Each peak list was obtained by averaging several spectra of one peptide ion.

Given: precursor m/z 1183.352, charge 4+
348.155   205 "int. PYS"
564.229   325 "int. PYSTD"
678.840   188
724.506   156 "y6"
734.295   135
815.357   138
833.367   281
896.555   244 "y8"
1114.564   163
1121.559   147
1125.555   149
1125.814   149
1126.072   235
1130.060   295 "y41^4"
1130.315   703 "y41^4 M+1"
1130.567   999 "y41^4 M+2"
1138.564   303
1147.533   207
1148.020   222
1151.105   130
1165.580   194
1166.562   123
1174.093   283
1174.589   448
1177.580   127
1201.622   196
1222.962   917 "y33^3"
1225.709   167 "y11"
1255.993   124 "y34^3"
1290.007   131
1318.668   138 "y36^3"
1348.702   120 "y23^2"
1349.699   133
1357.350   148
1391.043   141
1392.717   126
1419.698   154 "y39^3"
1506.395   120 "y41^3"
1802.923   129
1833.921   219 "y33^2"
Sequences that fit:
1) NVPYSTDSTVPSASASELIDHALQM[Oxidation]NKFEVEKDTIGDIIILPR - 0.60

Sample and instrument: The sample under study is from Escherichia coli. Fragmentation | HCD.